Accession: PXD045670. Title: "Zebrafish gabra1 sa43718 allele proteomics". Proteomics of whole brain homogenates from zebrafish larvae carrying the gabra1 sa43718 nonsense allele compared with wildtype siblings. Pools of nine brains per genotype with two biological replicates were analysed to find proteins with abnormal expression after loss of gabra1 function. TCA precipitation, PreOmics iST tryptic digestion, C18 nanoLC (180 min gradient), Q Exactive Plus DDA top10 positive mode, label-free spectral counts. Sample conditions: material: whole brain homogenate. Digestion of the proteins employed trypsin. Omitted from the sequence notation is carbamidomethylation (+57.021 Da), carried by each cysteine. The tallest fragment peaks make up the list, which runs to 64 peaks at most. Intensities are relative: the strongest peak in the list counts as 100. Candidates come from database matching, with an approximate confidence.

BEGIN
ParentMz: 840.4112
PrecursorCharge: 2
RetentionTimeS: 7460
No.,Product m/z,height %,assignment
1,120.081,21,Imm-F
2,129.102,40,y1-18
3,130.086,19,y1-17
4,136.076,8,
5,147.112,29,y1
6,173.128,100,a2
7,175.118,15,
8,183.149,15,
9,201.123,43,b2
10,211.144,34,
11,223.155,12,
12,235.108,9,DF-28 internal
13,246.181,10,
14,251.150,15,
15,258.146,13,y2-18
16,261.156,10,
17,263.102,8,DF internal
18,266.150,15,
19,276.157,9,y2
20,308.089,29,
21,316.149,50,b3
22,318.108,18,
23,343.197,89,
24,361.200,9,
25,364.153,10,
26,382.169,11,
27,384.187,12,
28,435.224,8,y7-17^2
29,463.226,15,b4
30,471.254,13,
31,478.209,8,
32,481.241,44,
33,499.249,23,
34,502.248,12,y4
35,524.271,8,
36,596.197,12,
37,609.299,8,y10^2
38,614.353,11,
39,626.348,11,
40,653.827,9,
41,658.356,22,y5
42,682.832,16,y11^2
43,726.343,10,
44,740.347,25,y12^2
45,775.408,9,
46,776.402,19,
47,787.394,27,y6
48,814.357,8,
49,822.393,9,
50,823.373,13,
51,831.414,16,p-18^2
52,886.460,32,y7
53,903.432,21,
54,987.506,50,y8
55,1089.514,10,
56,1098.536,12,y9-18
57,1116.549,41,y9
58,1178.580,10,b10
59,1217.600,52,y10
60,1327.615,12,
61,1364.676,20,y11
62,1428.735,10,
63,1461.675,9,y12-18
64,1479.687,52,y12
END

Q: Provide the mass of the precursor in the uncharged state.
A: 1678.808 Da, which is the difference m/z − 1.00728 multiplied by 2.

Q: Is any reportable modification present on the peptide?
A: No modification to report.

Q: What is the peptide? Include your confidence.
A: TVDFTETVERPEEK
Assignment confidence: 99%